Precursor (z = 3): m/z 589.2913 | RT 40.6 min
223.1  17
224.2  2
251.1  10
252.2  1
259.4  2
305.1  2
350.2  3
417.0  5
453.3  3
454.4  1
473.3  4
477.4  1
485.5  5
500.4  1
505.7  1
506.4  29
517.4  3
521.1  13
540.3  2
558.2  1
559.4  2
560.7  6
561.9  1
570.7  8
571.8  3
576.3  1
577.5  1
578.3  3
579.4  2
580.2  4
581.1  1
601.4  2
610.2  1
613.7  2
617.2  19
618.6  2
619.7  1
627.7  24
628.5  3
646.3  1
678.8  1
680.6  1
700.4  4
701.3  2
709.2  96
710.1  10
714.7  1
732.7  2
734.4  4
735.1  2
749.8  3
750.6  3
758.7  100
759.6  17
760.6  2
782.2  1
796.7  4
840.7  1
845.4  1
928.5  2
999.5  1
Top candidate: SYVYNVAHSLDRGER (0.99)
Modifications: none
Elemental formula: C76H116N24O25
Precursor error: -1.3 ppm
Backbone bonds with an ion: 9 of 14
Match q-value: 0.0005
Assigned peaks: a2 223.1 | b2 251.1 | y4²⁺ 259.4 | b3 350.2 | y7²⁺ 417.0 | y8²⁺ 485.5 | y13³⁺ 506.4 | y4 517.4 | y9²⁺ 521.1 | y10²⁺ 570.7 | y11²⁺ 627.7 | y12²⁺ 709.2 | y13²⁺ 758.7 | b14²⁺ 796.7

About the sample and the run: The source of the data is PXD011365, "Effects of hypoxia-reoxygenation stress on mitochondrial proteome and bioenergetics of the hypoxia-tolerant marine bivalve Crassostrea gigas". The analysed material came from Magallana gigas. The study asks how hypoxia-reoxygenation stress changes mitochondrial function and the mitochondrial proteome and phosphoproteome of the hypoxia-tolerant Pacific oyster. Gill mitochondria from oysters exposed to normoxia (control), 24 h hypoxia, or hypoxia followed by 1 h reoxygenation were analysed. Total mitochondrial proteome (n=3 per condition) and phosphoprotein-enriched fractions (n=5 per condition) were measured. Experimental condition: material: gill mitochondria. Digestion enzyme: trypsin. The experiment used CID for fragmentation. Low-resolution MS/MS; allow 0.5 m/z on fragment masses.